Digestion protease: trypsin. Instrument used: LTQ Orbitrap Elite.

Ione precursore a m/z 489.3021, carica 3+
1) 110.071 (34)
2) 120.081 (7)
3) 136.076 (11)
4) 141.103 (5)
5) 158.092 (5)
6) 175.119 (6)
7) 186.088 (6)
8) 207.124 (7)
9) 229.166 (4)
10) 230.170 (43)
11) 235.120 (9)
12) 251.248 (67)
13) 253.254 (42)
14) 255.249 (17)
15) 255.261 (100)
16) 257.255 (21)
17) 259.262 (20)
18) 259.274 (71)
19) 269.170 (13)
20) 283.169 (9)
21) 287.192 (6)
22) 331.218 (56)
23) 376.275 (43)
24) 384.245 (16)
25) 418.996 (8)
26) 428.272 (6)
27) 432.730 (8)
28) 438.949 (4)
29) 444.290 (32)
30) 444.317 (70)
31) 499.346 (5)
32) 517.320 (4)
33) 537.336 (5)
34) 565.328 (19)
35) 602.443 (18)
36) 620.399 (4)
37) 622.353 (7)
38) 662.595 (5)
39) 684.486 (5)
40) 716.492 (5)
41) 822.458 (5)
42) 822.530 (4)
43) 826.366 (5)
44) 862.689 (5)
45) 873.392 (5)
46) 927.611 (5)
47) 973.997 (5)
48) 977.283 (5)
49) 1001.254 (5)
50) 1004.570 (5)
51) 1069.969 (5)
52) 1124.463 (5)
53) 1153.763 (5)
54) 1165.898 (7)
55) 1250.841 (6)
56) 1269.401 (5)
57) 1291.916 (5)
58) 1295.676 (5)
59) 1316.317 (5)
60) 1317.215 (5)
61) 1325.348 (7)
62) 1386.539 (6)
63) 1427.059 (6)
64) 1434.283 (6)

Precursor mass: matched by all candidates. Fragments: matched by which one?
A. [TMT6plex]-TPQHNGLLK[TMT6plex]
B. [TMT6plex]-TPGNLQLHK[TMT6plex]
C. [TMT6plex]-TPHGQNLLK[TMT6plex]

[TMT6plex]-TPHGQNLLK[TMT6plex], listed as C. How many b and y ions does each candidate match? 5 for A, 3 for B and 9 for C.

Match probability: 99%
Annotated peaks: 110.071 is H immonium, 230.170 is cleaved tag, 283.169 is b(3)++, 331.218 is b(1), 376.275 is y(1), 428.272 is b(2), 432.730 is b(6)++, 537.336 is a(3), 565.328 is b(3), 602.443 is y(3), 622.353 is b(4), 716.492 is y(4)